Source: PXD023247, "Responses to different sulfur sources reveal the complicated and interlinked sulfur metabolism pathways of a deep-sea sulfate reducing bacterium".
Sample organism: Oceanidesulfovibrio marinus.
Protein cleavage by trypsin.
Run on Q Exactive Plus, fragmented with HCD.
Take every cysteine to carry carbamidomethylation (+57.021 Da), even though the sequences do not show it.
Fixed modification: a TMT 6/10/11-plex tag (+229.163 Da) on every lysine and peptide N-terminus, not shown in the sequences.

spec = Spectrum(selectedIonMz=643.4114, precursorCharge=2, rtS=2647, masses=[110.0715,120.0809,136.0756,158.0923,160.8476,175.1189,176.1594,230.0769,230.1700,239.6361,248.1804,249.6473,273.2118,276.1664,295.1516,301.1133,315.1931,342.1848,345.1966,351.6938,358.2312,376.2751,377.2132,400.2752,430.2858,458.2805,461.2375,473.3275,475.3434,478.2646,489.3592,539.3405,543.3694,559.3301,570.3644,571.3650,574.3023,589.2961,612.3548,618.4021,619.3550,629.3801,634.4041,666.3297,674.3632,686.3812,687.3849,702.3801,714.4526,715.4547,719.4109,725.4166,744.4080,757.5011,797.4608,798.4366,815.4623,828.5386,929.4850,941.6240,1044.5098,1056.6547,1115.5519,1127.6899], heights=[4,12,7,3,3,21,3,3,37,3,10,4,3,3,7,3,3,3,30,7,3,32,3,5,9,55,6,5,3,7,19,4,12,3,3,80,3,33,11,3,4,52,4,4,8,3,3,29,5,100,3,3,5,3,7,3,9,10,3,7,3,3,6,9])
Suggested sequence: DLIPELK
Estimated probability: 60%
Alternatives: DLLPEIK (prob. 40%)
Precursor neutral mass: 1284.808 Da
What each peak is, assuming the first:
tag ion	230.1700
b1	345.1966
y4++	358.2312
y1	376.2751
a2	430.2858
b2	458.2805
y2	489.3592
a3	543.3694
b3	571.3650
y3	618.4021
prec-H2O++	634.4041
y4	715.4547
b5	797.4608
y5	828.5386
y6	941.6240
Probably co-isolated: ACQLIADNADPMLIR (3+), giving y1 175.1189, b2 461.2375, b3 589.2961, y5 629.3801, b4 702.3801, y6 744.4080, b5 815.4623, y8 929.4850, y9 1044.5098, y10 1115.5519